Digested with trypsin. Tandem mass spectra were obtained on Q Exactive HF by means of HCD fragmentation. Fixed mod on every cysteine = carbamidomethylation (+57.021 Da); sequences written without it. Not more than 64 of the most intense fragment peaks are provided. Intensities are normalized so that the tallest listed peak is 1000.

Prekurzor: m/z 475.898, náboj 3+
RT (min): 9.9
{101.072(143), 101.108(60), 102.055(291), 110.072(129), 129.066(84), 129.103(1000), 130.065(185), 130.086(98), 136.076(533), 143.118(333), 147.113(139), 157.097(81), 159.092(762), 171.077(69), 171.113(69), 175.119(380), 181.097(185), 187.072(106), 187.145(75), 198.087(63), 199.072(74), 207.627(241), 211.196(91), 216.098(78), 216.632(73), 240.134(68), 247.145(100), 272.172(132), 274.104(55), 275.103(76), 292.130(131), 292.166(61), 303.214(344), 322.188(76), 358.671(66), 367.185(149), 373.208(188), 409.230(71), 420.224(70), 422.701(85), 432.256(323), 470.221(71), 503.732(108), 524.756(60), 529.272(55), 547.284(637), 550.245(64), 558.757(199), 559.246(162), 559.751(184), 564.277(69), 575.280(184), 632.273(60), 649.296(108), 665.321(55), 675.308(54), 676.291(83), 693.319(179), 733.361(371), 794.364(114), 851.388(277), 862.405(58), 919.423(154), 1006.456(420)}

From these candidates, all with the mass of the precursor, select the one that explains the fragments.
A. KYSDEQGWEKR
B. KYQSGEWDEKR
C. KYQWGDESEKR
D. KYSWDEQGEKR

Option B. Compare the matched b and y ions: 6 for A, 16 for B, 9 for C and 6 for D.

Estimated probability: 99%
Peak labels:
ion	m/z
Imm-Q	101.072
a1	101.108
Imm-E	102.055
Imm-Y	136.076
Imm-W	159.092
y1	175.119
int GE	187.072
int QS-H2O	198.087
y3-H2O 2+	207.627
int QS	216.098
y3 2+	216.632
int SGE	274.104
int YQ	292.130
b2	292.166
y2	303.214
y5-NH3 2+	358.671
y5 2+	367.185
b3	420.224
y6-H2O 2+	422.701
y3	432.256
p-NH3 3+	470.221
y8 2+	503.732
y4-H2O	529.272
y4	547.284
y9-H2O 2+	558.757
y9-NH3 2+	559.246
y9-NH3 2+ isotope	559.751
b5	564.277
y10 2+	649.296
a6	665.321
b6-H2O	675.308
b6-NH3	676.291
b6	693.319
y5	733.361
y6	862.405
y7	919.423
y8	1006.456